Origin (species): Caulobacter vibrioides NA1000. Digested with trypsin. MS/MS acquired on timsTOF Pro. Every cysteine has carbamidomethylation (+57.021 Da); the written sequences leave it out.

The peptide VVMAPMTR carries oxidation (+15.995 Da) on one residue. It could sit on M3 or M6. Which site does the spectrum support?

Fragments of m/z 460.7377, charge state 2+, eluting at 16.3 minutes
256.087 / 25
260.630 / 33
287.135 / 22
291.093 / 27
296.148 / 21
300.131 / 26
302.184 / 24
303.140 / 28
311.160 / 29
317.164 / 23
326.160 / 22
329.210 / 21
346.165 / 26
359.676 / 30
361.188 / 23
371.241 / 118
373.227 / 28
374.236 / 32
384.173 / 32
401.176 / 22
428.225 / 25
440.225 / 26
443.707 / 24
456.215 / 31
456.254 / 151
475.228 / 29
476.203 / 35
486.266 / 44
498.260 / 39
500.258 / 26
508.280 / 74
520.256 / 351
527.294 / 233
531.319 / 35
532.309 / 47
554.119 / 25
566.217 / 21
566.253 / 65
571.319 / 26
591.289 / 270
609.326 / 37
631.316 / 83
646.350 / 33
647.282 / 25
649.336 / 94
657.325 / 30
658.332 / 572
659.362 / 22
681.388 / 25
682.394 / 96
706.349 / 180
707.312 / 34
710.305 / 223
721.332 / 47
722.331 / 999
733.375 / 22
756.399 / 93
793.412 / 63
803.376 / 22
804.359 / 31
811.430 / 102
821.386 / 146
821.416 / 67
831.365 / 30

The modification is located at M6, i.e. VVMAPM[Oxidation]TR. Looking at y4^2+ at 260.630, y4 at 520.256 and y5 at 591.289, the match is with M6, not with M3.

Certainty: 0.95
Peaks accounted for: y4^2+ = 260.630 | y5^2+ = 296.148 | a3 = 302.184 | y4-64 = 456.254 | y4 = 520.256 | y5-64 = 527.294 | y5 = 591.289 | y6-64 = 658.332 | y6 = 722.331